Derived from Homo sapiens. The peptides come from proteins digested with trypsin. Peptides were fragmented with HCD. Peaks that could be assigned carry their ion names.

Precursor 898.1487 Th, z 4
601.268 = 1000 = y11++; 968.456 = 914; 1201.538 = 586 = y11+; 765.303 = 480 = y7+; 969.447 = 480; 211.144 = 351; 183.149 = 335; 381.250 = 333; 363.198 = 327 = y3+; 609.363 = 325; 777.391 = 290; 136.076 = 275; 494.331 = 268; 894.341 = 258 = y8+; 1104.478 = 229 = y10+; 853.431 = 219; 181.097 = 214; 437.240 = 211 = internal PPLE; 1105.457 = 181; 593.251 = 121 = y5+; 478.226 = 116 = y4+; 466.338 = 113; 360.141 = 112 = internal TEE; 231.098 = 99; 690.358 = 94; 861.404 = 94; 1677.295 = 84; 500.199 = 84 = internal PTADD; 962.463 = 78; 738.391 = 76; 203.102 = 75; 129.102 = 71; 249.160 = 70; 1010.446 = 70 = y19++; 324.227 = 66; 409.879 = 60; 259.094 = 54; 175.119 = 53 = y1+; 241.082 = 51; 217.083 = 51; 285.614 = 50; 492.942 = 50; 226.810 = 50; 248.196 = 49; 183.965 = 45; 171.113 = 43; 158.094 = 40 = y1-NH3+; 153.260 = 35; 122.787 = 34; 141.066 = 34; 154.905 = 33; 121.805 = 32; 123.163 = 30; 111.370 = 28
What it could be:
* (ac)-LGLGIDEDDPTADDTSAAVTEEMPPLEGDDDTSR [high]
Modifications: acetylation on the N-terminus | Precursor error: +6.6 ppm | Cleavages seen: 9 of 33 | From protein: Heat shock protein HSP 90-alpha (HSP90AA1, P07900) | Protein's organism: Homo sapiens | Precursor neutral mass: 3588.566 Da